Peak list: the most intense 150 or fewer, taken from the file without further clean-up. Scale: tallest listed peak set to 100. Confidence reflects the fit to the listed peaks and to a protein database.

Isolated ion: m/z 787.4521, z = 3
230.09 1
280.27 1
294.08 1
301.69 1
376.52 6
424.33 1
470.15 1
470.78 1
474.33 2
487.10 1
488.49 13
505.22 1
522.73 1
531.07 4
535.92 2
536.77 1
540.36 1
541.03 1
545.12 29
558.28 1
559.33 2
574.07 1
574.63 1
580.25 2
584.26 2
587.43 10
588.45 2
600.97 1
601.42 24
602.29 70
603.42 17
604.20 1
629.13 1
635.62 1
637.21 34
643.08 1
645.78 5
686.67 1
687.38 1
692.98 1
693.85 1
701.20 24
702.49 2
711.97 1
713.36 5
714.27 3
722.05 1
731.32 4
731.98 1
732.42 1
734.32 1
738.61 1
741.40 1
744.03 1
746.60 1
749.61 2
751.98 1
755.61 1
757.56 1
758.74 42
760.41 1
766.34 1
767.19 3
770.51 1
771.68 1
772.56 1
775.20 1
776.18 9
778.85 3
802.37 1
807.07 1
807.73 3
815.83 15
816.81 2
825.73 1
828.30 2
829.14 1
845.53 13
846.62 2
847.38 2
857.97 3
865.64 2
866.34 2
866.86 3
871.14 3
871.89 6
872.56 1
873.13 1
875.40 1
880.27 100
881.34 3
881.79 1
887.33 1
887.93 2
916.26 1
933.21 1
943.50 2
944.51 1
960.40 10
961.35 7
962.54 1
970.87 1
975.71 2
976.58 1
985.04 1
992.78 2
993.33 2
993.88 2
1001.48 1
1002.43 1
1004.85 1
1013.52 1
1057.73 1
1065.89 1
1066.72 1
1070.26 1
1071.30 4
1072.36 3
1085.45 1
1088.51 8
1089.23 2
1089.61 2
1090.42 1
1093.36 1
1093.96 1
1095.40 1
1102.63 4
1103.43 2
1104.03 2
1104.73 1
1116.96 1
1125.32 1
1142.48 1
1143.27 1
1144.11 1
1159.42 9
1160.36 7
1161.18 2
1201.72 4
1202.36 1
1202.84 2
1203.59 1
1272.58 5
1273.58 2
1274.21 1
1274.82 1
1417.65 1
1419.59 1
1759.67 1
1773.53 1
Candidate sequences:
#1 [+229.1629]-K[+229.1629]PYQLIAQDNEPEK[+229.1629] (confident)
Modifications: a TMT 6/10/11-plex tag on the N-terminus, a TMT 6/10/11-plex tag on K1 and a TMT 6/10/11-plex tag on K14 | Backbone bonds with an ion: 8 of 13 | From protein: Excitatory amino acid transporter 1 (Slc1a3, P56564) | Location: 521-534
What each peak is: [(488.49, "b4++"), (545.12, "y7++ or b5++"), (580.25, "y8++"), (584.26, "y3-H2O+"), (587.43, "b1+"), (588.45, "b1+ M+1"), (601.42, "b6++"), (602.29, "y3+"), (603.42, "y3+ M+1"), (637.21, "y9++ or b7++"), (701.20, "b8++"), (713.36, "y4-H2O+"), (731.32, "y4+"), (758.74, "b9++"), (815.83, "b10++"), (845.53, "y5+"), (846.62, "y5+ M+1"), (871.14, "b11-H2O++"), (880.27, "b11++"), (943.50, "y6-NH3+"), (944.51, "y6-NH3+ M+1"), (960.40, "y6+"), (961.35, "y6+ M+1"), (1159.42, "y8+"), (1160.36, "y8+ M+1"), (1201.72, "b6+"), (1272.58, "y9+"), (1273.58, "y9+ M+1")]

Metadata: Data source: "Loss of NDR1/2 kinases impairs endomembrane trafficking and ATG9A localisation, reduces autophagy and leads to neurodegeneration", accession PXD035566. This sample is of Mus musculus origin. Experimental condition: strain: C57BL/6J background; material: hippocampus; time: postnatal day 20; extract: total proteome (phospho-enrichment flow-through), high-pH reversed-phase fraction; tmt mix: 5 control and 5 Ndr1/2 double knockout hippocampi; fraction: high-pH fraction 4. Protease used: trypsin. Acquisition details: instrument Orbitrap Eclipse, fragmentation CID. Fragment masses are of low resolution, good to about 0.5 m/z.